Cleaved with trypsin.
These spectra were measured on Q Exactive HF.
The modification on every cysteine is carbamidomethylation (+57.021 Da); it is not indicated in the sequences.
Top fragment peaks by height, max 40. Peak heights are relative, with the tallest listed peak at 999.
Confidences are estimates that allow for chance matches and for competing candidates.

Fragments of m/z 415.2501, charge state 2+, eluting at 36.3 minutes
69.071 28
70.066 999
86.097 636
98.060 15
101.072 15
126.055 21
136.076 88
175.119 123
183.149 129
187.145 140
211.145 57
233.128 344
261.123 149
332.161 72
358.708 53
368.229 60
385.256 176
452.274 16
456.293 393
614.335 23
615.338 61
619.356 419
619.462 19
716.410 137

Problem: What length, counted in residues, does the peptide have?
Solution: The peptide has 7 residues.

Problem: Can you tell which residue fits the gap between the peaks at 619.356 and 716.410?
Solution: The separation is 97.054, consistent with proline (P) at residue mass 97.053.

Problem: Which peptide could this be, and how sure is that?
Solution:
#1 IPYAPIR | 99%

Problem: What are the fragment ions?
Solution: 175.119 -> y1, 385.256 -> y3, 456.293 -> y4, 619.356 -> y5, 716.410 -> y6, 358.708 -> y6(2+), 211.145 -> b2, 368.229 -> y3-NH3, 183.149 -> a2, 233.128 -> internal PY-CO, 261.123 -> internal PY, 332.161 -> internal PYA, 70.066 -> Imm-P, 86.097 -> Imm-L/I, 136.076 -> Imm-Y

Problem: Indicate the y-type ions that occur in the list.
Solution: y1, y3, y4, y5 and y6.

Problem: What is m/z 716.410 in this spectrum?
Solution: The peak at m/z 716.410 belongs to y6, i.e. the last 6 residues (PYAPIR), charge 1+.

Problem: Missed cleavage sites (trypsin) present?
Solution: Missed sites: 0.

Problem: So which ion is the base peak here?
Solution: For m/z 70.066, the assignment is Imm-P: the immonium ion of proline.